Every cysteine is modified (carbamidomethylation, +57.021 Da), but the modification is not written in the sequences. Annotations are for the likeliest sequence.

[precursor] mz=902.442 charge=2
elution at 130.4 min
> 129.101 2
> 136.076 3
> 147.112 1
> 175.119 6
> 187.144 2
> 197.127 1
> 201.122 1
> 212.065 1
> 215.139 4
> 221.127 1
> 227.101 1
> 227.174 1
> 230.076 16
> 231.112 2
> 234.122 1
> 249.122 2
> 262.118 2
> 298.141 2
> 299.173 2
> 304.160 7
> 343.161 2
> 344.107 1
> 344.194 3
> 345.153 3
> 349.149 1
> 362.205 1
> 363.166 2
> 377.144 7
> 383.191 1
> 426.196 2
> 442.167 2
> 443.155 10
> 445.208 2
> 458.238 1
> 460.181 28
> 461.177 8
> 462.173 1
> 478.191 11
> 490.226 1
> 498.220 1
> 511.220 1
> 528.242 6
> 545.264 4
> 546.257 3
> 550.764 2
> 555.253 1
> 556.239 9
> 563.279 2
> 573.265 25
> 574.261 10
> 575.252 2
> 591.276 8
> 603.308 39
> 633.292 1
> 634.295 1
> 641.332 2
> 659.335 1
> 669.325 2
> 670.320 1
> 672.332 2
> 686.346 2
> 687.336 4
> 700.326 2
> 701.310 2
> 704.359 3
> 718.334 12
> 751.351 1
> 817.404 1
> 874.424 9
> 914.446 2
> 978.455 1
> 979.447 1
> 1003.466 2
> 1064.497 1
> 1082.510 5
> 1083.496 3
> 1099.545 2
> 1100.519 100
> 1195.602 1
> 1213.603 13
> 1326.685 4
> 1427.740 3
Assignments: 175.119 -> y1+ | 304.160 -> y2+ | 603.308 -> y5+ | 718.334 -> y6+ | 817.404 -> y7+ | 874.424 -> y8+ | 1003.466 -> y9+ | 1100.519 -> y10+ | 550.764 -> y10++ | 1213.603 -> y11+ | 1326.685 -> y12+ | 1427.740 -> y13+ | 230.076 -> b2+ | 377.144 -> b3+ | 478.191 -> b4+ | 591.276 -> b5+ | 704.359 -> b6+ | 700.326 -> y6-H2O+ | 701.310 -> y6-NH3+ | 1082.510 -> y10-H2O+ | 1083.496 -> y10-NH3+ | 1195.602 -> y11-H2O+ | 212.065 -> b2-H2O+ | 460.181 -> b4-H2O+ | 573.265 -> b5-H2O+ | 686.346 -> b6-H2O+ | 687.336 -> b6-NH3+ | 349.149 -> a3+ | 563.279 -> a5+ | 187.144 -> internal TL-CO | 197.127 -> internal TL-H2O | 215.139 -> internal TL | 221.127 -> internal FT-CO | 227.101 -> internal PE | 227.174 -> internal LI | 231.112 -> internal FT-H2O | 234.122 -> internal NF-CO | 249.122 -> internal FT | 262.118 -> internal NF | 344.194 -> internal FTL-H2O | 345.153 -> internal NFT-H2O | 362.205 -> internal FTL | 363.166 -> internal NFT | 383.191 -> internal PEGV | 498.220 -> internal PEGVN[Deamidated]
Interpretation: DNFTLIPEGVN[Deamidated]GIEER
Confidence: very high
Modifications: deamidation on N11; Calculated monoisotopic mass: 1802.8687 Da; Explained intensity: 78%; Cleavages seen: 12 of 15; Observed mass: 1802.869 Da; Stretches of unproven order: D1-N2, G12-E14

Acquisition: The material is from Mus musculus. The digestion used trypsin. Data were collected with HCD fragmentation on Q Exactive.